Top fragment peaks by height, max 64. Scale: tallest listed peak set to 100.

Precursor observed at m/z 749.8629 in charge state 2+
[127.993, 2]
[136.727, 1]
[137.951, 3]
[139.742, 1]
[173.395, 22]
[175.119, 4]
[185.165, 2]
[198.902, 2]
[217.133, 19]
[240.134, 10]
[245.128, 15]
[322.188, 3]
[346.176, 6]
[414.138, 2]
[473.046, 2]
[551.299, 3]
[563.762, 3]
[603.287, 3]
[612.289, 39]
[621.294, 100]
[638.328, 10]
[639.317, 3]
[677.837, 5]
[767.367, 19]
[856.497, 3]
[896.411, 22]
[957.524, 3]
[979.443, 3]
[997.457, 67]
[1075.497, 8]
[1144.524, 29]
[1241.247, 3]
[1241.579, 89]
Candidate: GSIPFTQ(deam)ESTQFR [confident]
Mods: deamidation on Q7
Matched intensity: 88%
Bond coverage: 10 of 12
Taxon: Ferrimicrobium acidiphilum
Fragment assignments: 175.119 = y1, 322.188 = y2, 551.299 = y4, 638.328 = y5, 767.367 = y6, 896.411 = y7, 997.457 = y8, 1144.524 = y9, 1241.579 = y10, 621.294 = y10^2+, 677.837 = y11^2+, 979.443 = y8-18, 563.762 = y9-18^2+, 612.289 = y10-18^2+, 240.134 = b3-18, 217.133 = int PF-28, 245.128 = int PF, 346.176 = int PFT

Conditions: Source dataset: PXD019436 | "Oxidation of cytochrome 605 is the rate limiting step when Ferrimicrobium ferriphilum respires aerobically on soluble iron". The sample was sourced from Ferrimicrobium acidiphilum DSM 19497. Conditions of this sample: run type: fraction series; strain: DSM 19497; material: cells; fraction: basic reverse phase fraction 08. The peptides result from digestion with trypsin. The instrument was Orbitrap Fusion, and the fragmentation method was HCD.